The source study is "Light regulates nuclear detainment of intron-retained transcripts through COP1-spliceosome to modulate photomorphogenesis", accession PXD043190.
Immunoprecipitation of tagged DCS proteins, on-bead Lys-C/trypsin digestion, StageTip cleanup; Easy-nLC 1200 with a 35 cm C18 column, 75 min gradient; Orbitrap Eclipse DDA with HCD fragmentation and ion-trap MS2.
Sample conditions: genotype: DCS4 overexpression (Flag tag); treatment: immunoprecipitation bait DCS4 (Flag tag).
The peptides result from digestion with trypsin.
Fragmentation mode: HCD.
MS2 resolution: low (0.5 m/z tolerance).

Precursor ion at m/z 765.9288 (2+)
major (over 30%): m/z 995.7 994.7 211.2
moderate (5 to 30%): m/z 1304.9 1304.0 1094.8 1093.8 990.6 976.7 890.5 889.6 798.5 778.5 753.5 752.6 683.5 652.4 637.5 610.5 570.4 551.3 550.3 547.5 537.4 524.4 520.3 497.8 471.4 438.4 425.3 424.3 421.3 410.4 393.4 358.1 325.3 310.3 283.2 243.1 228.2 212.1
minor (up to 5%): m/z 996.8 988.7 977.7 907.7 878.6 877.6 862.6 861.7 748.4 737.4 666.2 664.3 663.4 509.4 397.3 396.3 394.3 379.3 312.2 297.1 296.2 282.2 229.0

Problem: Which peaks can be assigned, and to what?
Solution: 211.2 is b2-NH3; 228.2 is b2; 243.1 is y2; 325.3 is b3; 358.1 is y3; 410.4 is a4; 421.3 is b4-NH3; 438.4 is b4; 471.4 is y4; 509.4 is a5; 520.3 is b5-NH3; 537.4 is b5; 547.5 is y10++; 570.4 is y5; 652.4 is y12++; 683.5 is y6; 798.5 is y7; 976.7 is y9-H2O; 977.7 is y9-H2O isotope; 994.7 is y9; 995.7 is y9 isotope; 1093.8 is y10; 1094.8 is y10 isotope; 1304.0 is y12; 1304.9 is y12 isotope

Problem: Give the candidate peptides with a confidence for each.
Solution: INPLVPVDLVIDHS
Confidence: 0.99
Other contenders: none found